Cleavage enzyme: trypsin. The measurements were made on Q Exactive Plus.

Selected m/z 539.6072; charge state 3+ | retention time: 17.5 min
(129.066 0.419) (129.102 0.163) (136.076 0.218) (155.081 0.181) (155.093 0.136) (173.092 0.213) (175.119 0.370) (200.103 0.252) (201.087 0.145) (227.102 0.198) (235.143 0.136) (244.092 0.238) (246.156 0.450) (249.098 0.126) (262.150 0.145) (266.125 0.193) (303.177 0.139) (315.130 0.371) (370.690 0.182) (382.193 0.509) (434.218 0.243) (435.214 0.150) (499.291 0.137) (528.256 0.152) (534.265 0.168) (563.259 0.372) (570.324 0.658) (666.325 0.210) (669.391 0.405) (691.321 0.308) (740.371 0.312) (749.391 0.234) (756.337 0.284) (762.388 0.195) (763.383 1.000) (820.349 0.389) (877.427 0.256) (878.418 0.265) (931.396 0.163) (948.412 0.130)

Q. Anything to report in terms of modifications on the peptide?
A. No modification to report.

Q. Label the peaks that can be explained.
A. {"175.119": "y1+", "303.177": "y2+", "434.218": "y3+", "499.291": "b4+", "563.259": "y4+", "570.324": "b5+", "669.391": "b6+", "691.321": "y5+", "931.396": "y7-NH3+", "948.412": "y7+"}

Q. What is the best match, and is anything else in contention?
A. KQEIAVQEQEMQR, confident, 99%

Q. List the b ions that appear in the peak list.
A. b4, b5 and b6.